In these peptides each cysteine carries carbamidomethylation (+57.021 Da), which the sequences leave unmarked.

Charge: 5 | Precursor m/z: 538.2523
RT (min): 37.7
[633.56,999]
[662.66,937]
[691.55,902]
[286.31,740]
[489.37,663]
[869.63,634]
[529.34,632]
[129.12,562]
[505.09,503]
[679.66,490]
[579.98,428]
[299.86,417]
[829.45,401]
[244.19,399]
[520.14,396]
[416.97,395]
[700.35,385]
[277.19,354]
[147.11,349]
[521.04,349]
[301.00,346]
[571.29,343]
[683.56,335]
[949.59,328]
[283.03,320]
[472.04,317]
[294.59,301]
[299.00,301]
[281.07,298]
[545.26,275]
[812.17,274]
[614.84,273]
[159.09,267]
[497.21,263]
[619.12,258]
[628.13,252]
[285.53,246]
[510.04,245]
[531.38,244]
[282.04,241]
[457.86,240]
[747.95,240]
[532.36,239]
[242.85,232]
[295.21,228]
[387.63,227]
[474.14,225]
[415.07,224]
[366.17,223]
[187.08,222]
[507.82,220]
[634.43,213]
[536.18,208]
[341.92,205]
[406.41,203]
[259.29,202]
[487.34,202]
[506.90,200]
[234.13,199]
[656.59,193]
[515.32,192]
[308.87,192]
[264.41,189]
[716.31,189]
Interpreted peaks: 633.56 -> y16^3; 662.66 -> y17^3; 691.55 -> y18^3; 286.31 -> y5^2; 869.63 -> y15^2; 129.12 -> y1-H2O; 579.98 -> y15^3; 829.45 -> y7; 244.19 -> y2; 700.35 -> y6; 147.11 -> y1; 571.29 -> y5; 683.56 -> y12^2; 949.59 -> y16^2; 545.26 -> b5; 812.17 -> y14^2; 747.95 -> y13^2; 308.87 -> b6^2
Top hit: TNKNSASSCDQEHQSALEEAKQPK
P(correct): 99%
Chemical formula: C107H175N35O44S
Monoisotopic mass: 2686.2253 Da
Residues whose order the peaks leave open: T1-S5, H13-L17, A20-Q22

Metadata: The sample under study is from Mus musculus. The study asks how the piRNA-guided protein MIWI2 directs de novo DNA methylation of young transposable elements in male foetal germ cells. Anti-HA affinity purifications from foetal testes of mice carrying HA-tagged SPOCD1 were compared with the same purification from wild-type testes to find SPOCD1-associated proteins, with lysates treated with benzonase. Conditions of this sample: material: foetal testis; time: embryonic day 16.5; genotype: Spocd1 HA-tagged (Spocd1HA/+); treatment: benzonase; extract: anti-HA immunoprecipitation. The protease used was trypsin. These are HCD spectra acquired on Orbitrap Fusion Lumos. Fragment masses are of low resolution, good to about 0.5 m/z.